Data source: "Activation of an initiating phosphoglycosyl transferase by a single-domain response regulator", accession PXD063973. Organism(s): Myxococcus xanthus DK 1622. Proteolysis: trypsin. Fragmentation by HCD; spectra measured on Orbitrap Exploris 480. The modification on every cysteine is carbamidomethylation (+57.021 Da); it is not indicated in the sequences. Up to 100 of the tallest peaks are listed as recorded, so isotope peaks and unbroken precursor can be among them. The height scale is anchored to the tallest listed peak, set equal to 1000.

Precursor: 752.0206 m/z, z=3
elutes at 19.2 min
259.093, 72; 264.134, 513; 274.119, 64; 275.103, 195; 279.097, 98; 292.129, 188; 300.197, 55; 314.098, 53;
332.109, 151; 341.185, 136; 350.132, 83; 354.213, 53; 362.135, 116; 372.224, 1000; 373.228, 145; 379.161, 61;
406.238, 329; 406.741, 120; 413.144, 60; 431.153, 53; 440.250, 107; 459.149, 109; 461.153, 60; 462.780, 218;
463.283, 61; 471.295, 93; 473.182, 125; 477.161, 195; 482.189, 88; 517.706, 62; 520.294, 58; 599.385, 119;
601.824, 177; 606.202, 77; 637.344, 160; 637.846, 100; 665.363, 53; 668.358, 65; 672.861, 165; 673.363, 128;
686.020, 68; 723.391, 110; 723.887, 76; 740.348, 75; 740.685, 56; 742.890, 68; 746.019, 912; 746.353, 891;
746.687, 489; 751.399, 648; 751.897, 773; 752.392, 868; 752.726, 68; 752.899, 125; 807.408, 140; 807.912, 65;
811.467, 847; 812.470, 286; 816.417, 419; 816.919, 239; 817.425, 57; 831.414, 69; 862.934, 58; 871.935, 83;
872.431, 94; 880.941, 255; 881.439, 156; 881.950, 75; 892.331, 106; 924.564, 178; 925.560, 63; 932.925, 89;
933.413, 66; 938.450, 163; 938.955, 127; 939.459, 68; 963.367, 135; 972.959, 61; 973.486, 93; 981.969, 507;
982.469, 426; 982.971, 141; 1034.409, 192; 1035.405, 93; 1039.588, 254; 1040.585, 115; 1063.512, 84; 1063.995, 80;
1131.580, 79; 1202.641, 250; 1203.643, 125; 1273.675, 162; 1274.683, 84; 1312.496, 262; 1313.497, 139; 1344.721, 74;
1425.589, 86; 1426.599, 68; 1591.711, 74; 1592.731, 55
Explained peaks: 372.224 = y3, 471.295 = y4, 599.385 = y5, 300.197 = y5^2, 811.467 = y7, 406.238 = y7^2, 462.780 = y8^2, 1039.588 = y9, 520.294 = y9^2, 1202.641 = y10, 601.824 = y10^2, 1273.675 = y11, 637.344 = y11^2, 1344.721 = y12, 672.861 = y12^2, 723.391 = y13^2, 816.417 = y15^2, 880.941 = y16^2, 938.450 = y17^2, 981.969 = y18^2, 292.129 = b2, 379.161 = b3, 354.213 = y3-18, 742.890 = y14-18^2, 807.408 = y15-18^2, 871.935 = y16-18^2, 972.959 = y18-18^2, 274.119 = b2-18, 275.103 = b2-17, 362.135 = b3-17, 477.161 = b4-17, 606.202 = b5-17, 892.331 = b8-18, 963.367 = b9-18, 1034.409 = b10-18, 1312.496 = b12-18, 1425.589 = b13-18, 933.413 = b17-17^2, 264.134 = a2, 746.019 = precursor-18^3, 259.093 = internal-EE, 279.097 = internal-YD, 314.098 = internal-SDE-18, 332.109 = internal-SDE, 350.132 = internal-AYD, 440.250 = internal-PDKV, 461.153 = internal-SDEE, 665.363 = internal-PDKVPQ, 373.228 = y3 isotope, 406.741 = y7^2 isotope, 463.283 = y8^2 isotope, 637.846 = y11^2 isotope, 673.363 = y12^2 isotope, 723.887 = y13^2 isotope, 746.353 = precursor-18^3 isotope, 746.687 = precursor-18^3 2nd isotope, 807.912 = y15-18^2 isotope, 812.470 = y7 isotope, 816.919 = y15^2 isotope, 817.425 = y15^2 2nd isotope, 872.431 = y16-18^2 isotope, 881.439 = y16^2 isotope, 938.955 = y17^2 isotope, 939.459 = y17^2 2nd isotope, 982.469 = y18^2 isotope, 982.971 = y18^2 2nd isotope, 1035.405 = b10-18 isotope, 1040.585 = y9 isotope, 1203.643 = y10 isotope, 1274.683 = y11 isotope, 1313.497 = b12-18 isotope, 1426.599 = b13-18 isotope
Top candidate: QYSDEEGTAAYDLPDKVPQK - 0.99
Modified residues: none; Formula: C98H148N24O37; Calculated mass: 2253.0437 Da; Intensity explained: 76%; From protein: Ribosomal protein uS12 methylthiotransferase RimO (rimO, Q1DC90); Observed mass: 2253.040 Da; Peptide ends: one end was not made by the enzyme